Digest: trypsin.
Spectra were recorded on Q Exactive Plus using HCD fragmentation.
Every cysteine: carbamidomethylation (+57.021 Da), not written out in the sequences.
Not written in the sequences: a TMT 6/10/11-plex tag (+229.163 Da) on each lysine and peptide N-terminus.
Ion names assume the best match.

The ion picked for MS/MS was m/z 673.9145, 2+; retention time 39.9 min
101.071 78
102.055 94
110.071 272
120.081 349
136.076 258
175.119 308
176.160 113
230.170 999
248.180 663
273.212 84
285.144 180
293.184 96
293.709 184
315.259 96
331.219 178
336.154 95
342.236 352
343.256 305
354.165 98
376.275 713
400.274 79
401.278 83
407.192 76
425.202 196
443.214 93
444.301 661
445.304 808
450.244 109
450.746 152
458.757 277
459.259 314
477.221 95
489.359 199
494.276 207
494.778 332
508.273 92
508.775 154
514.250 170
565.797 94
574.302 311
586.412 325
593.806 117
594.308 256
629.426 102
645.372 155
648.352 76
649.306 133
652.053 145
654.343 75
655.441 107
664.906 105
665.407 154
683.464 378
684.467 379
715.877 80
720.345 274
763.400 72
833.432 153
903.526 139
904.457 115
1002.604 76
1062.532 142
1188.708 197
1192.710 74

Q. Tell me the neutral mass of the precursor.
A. The neutral mass is 1345.814 Da, from (m/z − 1.00728) × 2.

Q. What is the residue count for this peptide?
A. Residues: 8.

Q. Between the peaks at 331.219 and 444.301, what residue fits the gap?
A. The observed gap, 113.082, agrees with the residue mass of leucine or isoleucine (L/I), 113.084.

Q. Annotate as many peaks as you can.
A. 376.275 y1 +K; 489.359 y2 +L; 903.526 y6; 331.219 b1 +T; 444.301 b2 +I; 664.906 parent-18(2+); 230.170 tag ion; 665.407 parent-18(2+)+i

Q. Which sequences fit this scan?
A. TIGNGWLK (0.95)